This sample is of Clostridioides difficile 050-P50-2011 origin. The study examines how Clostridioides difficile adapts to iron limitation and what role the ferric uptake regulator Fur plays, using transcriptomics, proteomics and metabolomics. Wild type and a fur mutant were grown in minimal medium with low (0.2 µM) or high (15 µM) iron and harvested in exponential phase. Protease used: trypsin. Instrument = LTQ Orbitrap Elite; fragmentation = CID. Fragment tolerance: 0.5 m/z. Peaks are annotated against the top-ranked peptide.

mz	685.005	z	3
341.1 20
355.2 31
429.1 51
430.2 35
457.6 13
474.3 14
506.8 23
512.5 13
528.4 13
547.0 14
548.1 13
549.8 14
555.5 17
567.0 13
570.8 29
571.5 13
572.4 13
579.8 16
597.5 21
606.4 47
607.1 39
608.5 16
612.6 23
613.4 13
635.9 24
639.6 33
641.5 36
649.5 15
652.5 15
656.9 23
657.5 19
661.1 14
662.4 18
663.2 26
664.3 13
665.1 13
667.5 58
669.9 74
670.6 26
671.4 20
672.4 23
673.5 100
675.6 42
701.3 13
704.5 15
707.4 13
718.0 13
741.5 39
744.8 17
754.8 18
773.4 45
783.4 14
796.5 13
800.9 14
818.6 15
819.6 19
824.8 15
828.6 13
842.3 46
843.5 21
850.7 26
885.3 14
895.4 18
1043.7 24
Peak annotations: y6 741.5 | y7 +T 842.3 | b5 528.4 | b6 +L 641.5 | b10 2+ 506.8 | b11 2+ +Q 570.8 | b13 2+ +AT 656.9 | y8-H2O 895.4 | y11 2+ or b12 2+ 606.4 | y7 isotope 843.5
Candidates:
1) LSQAQLNSVAQATADFM(ox)NK	90%
Formula: C86H141N25O31S
Explained intensity: 19%
Bond coverage: 6 of 18
Neutral mass: 2051.993 Da
Order taken from the database: L1-Q5, N7-A10, A14-K19